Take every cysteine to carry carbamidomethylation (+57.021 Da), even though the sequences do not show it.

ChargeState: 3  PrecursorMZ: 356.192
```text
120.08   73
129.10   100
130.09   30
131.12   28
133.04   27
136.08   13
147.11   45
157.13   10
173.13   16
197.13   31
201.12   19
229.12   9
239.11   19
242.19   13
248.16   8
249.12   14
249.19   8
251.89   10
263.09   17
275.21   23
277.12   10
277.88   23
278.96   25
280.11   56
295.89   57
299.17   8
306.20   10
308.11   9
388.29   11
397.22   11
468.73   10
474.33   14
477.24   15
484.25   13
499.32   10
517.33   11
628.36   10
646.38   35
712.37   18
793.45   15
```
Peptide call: LCFEELKK
Estimated confidence: 99%
Runners-up: none
Modified residues: only the fixed ones; Theoretical neutral mass: 1065.5529 Da; Bond coverage: 7 of 7; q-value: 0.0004
Explained peaks:
```text
120.08   73 = imm F
129.10   100 = y1-H2O
130.09   30 = y1-NH3
131.12   28 = unassigned
133.04   27 = imm C(cam)
136.08   13 = unassigned
147.11   45 = y1
157.13   10 = unassigned
173.13   16 = unassigned
197.13   31 = unassigned
201.12   19 = unassigned
229.12   9 = unassigned
239.11   19 = unassigned
242.19   13 = unassigned
248.16   8 = unassigned
249.12   14 = unassigned
249.19   8 = unassigned
251.89   10 = unassigned
263.09   17 = unassigned
275.21   23 = y2
277.12   10 = unassigned
277.88   23 = unassigned
278.96   25 = unassigned
280.11   56 = unassigned
295.89   57 = unassigned
299.17   8 = unassigned
306.20   10 = unassigned
308.11   9 = unassigned
388.29   11 = y3
397.22   11 = y6^2
468.73   10 = y7-NH3^2
474.33   14 = unassigned
477.24   15 = y7^2
484.25   13 = unassigned
499.32   10 = y4-H2O
517.33   11 = y4
628.36   10 = y5-H2O
646.38   35 = y5
712.37   18 = unassigned
793.45   15 = y6
```

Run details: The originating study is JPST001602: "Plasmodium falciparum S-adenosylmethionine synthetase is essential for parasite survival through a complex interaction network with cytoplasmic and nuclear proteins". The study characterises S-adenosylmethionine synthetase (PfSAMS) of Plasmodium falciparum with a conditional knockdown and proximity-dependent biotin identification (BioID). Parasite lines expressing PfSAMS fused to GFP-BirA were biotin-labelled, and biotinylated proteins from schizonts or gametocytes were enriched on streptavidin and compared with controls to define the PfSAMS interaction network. Sample details: organism: Plasmodium falciparum; strain: NF54; extract: streptavidin pull-down of biotinylated proteins; method: nanoLC-MS/MS Orbitrap Exploris 480 DDA positive mode. The peptides come from proteins digested with trypsin. Fragmentation was carried out by HCD.